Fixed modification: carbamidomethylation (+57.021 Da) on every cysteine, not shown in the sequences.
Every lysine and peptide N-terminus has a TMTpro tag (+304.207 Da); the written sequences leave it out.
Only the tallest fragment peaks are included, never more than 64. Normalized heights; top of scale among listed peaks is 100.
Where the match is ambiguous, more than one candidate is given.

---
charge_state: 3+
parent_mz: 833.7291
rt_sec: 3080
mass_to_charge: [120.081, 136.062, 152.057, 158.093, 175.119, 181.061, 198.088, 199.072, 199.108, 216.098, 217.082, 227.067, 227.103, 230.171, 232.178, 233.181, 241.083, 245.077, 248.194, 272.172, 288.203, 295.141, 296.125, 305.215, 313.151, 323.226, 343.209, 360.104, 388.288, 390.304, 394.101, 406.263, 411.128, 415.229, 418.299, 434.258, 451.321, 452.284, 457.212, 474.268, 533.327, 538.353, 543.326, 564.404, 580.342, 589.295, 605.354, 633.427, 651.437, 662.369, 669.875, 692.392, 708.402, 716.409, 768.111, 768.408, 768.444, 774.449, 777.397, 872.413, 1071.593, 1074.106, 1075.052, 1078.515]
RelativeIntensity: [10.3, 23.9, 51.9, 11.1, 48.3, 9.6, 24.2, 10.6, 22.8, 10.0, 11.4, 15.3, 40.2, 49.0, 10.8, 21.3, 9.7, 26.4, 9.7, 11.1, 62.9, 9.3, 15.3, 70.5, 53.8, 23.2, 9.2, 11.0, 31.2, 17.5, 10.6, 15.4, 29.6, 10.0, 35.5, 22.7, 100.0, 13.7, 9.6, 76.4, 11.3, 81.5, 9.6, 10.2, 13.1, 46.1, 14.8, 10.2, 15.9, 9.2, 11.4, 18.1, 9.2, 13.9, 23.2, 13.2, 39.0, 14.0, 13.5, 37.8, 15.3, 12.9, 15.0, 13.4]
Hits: {"IGKQS[+79.9663]EES[+79.9663]PADDGELR": "strong"}
PTMs: phosphorylation on S5 and phosphorylation on S8
Molecular formula: C86[13C]14H167N23[15N]4O42P2
Precursor mass error: +2.7 ppm
Bond coverage: 6 of 15
Neutral mass: 2498.165 Da
Order taken from the database: G2-S8, P9-D11, G13-E14
Labelled peaks: y1 at 175.119, y2 at 288.203, y4 at 474.268, y5 at 589.295, y8 at 872.413, b1 at 418.299, y1-NH3 at 158.093, a1 at 390.304, internal ES[+79.9663]P at 394.101, intact tag at 305.215

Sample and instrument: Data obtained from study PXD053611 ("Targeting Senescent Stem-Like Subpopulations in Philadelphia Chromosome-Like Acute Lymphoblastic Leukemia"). The sample originates from Mus musculus. Sample conditions: run type: fraction series; material: leukemia cells from xenograft; health: CRLF2-rearranged Ph-like B-cell acute lymphoblastic leukemia; treatment: ruxolitinib in vivo; extract: TiO2 phosphopeptide enrichment; mixed channels: ruxolitinib 0, 3, 7, 28, 56 days in two xenograft models; fraction: 4. Digestion protease: trypsin. How were the spectra acquired? On Q Exactive HF, using HCD.